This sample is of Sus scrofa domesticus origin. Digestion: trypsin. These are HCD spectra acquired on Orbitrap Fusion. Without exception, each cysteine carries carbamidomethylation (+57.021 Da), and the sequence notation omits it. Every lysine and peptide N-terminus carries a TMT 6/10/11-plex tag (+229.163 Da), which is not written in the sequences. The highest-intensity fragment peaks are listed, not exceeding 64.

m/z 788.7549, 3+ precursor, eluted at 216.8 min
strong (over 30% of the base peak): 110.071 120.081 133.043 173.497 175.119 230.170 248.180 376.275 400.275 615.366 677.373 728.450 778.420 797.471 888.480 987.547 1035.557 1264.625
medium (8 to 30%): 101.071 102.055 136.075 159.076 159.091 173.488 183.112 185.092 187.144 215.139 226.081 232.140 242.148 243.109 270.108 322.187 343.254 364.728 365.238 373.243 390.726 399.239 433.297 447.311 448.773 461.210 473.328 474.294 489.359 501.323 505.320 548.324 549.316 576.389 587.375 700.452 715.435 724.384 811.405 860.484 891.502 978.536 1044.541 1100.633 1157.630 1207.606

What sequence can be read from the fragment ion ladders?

The precursor ion (m/z 788.7549, charge 3+) has a neutral mass of 2363.243 Da.

y-ion series, C-terminus onward, starting at 19.018 (water plus a proton):
y1 175.119: +156.101 = R
y2 322.187: +147.068 = F
y4 549.316: +227.129 = possibly A + R, or L/I + N, or Q + V (order not shown)
y 677.373: +128.057 = possibly Q, or A + G (order not shown)
y 778.420: +101.047 = T
y 891.502: +113.082 = L/I
y 978.536: +87.034 = S
y 1035.557: +57.021 = G
y 1207.606: +172.049 = possibly D + G (order not shown)
y 1264.625: +57.019 = G
Whole peptide (MH+) minus the last y ion: 1099.63 = a gap of unknown composition

From a start of one proton (1.007), the b ions read from the N-terminal end:
b2 400.275: +399.268 = possibly A + V, or G + L/I, after taking off the terminal +229.16 (order not shown)
b3 501.323: +101.048 = T
b4 615.366: +114.043 = N
b5 728.450: +113.084 = L/I
b6 888.480: +160.030 = C(+57.02)
b7 987.547: +99.067 = V
b8 1100.633: +113.086 = L/I

These singly charged ions give only part of the sequence: <399.268>TNLCVLG<172.049>GSLT<128.057><227.129>FR. Read L as L or I.

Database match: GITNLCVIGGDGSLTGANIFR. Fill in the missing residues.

(+229.16)-GI weighs 399.268, for the gap of 399.268.
GD weighs 172.048, for the gap of 172.049.
GA weighs 128.059, for the gap of 128.057.
NI weighs 227.127, for the gap of 227.129.
The peptide's calculated mass is 2363.247 Da.

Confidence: secure, 99%
Identified fragments:
immonium F 120.081
immonium C(cam) 133.043
internal TG 159.076
y1 175.119
internal IT-CO 187.144
internal IT 215.139
intact tag 230.170
internal GAN 243.109
y2 322.187
b2 400.275
a3 473.328
b3 501.323
y4 549.316
a4 587.375
b4 615.366
y6 677.373
a5 700.452
b5 728.450
y7 778.420
a6 860.484
b6 888.480
y8 891.502
y9 978.536
b7 987.547
y10 1035.557
b8 1100.633
y12 1207.606
y13 1264.625